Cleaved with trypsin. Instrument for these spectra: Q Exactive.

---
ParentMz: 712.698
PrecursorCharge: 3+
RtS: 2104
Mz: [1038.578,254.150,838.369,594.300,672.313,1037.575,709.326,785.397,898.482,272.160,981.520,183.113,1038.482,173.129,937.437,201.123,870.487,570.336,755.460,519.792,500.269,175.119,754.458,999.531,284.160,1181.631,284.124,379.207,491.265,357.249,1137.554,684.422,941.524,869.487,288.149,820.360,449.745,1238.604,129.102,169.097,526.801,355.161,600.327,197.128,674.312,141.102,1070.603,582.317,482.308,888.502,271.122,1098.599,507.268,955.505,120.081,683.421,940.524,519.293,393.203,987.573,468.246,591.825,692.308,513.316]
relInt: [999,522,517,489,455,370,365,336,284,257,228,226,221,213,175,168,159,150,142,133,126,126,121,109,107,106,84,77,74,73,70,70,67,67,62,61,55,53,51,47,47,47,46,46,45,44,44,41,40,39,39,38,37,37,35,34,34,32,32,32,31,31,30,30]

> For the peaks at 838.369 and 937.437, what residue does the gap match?
With a residue mass of 99.068, valine (V) matches the gap of 99.068.

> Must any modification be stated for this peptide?
Yes, the following: deamidation on N14.

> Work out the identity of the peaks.
175.12 -> y1 +R; 379.21 -> y3 +GF; 507.27 -> y4 +Q; 594.30 -> y5 +S; 709.33 -> y6 +N(deam); 838.37 -> y7 +E; 937.44 -> y8 +V; 1038.48 -> y9 +T; 1137.55 -> y10 +V; 1238.60 -> y11 +T; 288.15 -> b2 +MR; 672.31 -> b6; 785.40 -> b7 +I; 393.20 -> b7^2; 898.48 -> b8 +L; 449.75 -> b8^2; 999.53 -> b9 +T; 500.27 -> b9^2; 1098.60 -> b10 +V; 600.33 -> b11^2 +T; 820.36 -> y7-18; 271.12 -> b2-17; 981.52 -> b9-18; 491.27 -> b9-18^2; 1181.63 -> b11-18; 870.49 -> a8; 1070.60 -> a10; 141.10 -> int PA-28; 169.10 -> int PA; 173.13 -> int TV-28; 183.11 -> int TV-18; 201.12 -> int TV; 120.08 -> imm F

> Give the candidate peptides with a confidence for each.
MRPATDILTVTVEN(deam)SQGFR (99%)

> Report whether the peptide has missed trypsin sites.
None.

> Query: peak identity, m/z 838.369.
At m/z 838.369 the ion is y7, which denotes the last 7 residues (ENSQGFR), charge 1+.